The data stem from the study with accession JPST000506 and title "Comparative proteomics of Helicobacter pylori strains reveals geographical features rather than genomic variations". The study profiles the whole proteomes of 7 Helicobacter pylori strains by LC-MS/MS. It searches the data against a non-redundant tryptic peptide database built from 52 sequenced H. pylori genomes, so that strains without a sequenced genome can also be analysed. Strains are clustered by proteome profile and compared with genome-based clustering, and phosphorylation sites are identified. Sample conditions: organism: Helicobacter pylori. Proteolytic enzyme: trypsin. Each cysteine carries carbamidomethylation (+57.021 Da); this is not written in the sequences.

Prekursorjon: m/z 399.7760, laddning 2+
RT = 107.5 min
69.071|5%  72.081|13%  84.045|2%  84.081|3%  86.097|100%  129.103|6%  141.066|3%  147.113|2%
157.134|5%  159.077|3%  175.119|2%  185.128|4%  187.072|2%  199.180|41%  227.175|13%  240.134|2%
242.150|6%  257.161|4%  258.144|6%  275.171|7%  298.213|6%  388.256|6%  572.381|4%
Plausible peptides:
1. ILALLQK: about even, 50%
2. LIALIQK: about even, 50%
I/L variants: identical fragment masses.
Observed mass: 797.537 Da
Assignments, taking the likeliest candidate: imm. Q-NH3 at 84.045; imm. K-NH3 at 84.081; imm. L/I at 86.097; y1-H2O at 129.103; y1 at 147.113; int LA-CO at 157.134; int LA at 185.128; a2 at 199.180; b2 at 227.175; int LQ at 242.150; y2-H2O at 257.161; y2-NH3 at 258.144; y2 at 275.171; b3 at 298.213; y3 at 388.256; y5 at 572.381